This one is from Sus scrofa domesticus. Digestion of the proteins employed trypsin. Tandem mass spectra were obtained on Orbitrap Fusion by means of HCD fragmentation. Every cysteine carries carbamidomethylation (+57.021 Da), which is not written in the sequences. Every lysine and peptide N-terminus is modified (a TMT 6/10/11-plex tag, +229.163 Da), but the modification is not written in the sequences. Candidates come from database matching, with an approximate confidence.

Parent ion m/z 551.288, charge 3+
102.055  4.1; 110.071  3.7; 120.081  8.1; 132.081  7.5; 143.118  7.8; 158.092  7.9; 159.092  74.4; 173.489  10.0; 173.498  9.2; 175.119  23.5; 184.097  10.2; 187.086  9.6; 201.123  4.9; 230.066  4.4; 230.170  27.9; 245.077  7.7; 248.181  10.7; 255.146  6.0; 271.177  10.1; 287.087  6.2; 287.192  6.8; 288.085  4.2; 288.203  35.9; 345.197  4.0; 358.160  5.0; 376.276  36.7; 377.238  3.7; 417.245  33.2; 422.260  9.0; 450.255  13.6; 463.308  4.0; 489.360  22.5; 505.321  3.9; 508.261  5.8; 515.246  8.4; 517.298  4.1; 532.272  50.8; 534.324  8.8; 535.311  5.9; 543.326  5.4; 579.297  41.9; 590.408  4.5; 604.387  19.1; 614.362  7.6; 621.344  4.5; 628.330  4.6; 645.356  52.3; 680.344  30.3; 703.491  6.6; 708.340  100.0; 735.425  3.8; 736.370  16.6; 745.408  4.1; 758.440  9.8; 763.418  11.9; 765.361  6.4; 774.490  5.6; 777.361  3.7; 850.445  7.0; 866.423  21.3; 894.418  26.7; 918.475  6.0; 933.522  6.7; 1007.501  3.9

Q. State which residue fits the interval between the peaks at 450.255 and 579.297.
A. For a gap of 129.042, the match is glutamate (E), with residue mass 129.043.

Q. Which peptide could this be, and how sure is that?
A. {"GYEEWLLN[Deamidated]EIR": 0.99}

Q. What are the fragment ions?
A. 102.055: imm E, 158.092: y1-NH3, 159.092: imm W, 175.119: y1, 230.170: intact tag, 245.077: internal N[Deamidated]E, 271.177: y2-NH3, 287.192: b1, 288.203: y2, 358.160: internal LN[Deamidated]E, 417.245: y3, 422.260: a2, 450.255: b2, 515.246: y4-NH3, 532.272: y4, 579.297: b3, 628.330: y5-NH3, 645.356: y5, 680.344: a4, 708.340: b4, 758.440: y6, 866.423: a5, 894.418: b5, 1007.501: b6

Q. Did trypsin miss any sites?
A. No site was missed.